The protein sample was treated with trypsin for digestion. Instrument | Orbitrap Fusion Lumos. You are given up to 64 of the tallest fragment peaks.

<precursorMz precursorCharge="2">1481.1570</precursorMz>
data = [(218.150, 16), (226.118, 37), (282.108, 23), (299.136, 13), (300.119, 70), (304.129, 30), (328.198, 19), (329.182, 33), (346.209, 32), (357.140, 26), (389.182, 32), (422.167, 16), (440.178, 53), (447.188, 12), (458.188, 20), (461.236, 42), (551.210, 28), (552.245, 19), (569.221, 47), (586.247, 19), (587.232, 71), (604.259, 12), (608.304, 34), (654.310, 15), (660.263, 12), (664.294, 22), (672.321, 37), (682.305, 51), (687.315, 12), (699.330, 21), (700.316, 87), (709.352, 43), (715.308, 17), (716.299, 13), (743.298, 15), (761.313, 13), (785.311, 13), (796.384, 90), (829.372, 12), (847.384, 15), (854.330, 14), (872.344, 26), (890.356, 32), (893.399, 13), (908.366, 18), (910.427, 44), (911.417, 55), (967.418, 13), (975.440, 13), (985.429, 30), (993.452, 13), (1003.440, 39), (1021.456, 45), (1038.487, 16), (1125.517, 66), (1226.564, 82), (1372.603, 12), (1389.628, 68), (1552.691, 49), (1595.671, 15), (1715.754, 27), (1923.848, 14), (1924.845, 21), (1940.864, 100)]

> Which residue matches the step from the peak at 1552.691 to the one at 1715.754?
Subtraction gives 163.063, which matches the residue mass of tyrosine (Y) (163.063).

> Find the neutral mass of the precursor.
2960.299 Da, the result of (m/z minus 1.00728) times 2.

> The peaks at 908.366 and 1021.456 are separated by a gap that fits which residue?
Gap: 113.090 | Match: leucine or isoleucine (L/I) | Residue mass: 113.084

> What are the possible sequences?
SSFPSN(deam)GTELPQYYYTSQNSTFDQAK
Assignment confidence: probable, 90%

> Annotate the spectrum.
218.150 y2 +AK | 346.209 y3 +Q | 461.236 y4 +D | 608.304 y5 +F | 709.352 y6 +T | 796.384 y7 +S | 910.427 y8 +N | 1038.487 y9 +Q | 1125.517 y10 +S | 1226.564 y11 +T | 1389.628 y12 +Y | 1552.691 y13 +Y | 1715.754 y14 +Y | 1940.864 y16 +PQ | 908.366 b9 | 1021.456 b10 +L | 328.198 y3-H2O | 329.182 y3-NH3 | 893.399 y8-NH3 | 1372.603 y12-NH3 | 304.129 b3-H2O | 660.263 b7-H2O | 761.313 b8-H2O | 890.356 b9-H2O | 1003.440 b10-H2O | 993.452 a10 | 226.118 internal PQ | 282.108 internal PSN(deam)-H2O | 300.119 internal PSN(deam) | 357.140 internal PSN(deam)G | 389.182 internal PQY | 447.188 internal FPSN(deam) | 458.188 internal PSN(deam)GT | 552.245 internal PQYY | 587.232 internal PSN(deam)GTE | 715.308 internal PQYYY

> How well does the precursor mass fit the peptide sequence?
The theoretical m/z is 1481.1567, which gives an error of +0.2 ppm.

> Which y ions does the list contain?
y2, y3, y4, y5, y6, y7, y8, y9, y10, y11, y12, y13, y14 and y16.

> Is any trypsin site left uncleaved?
No, none.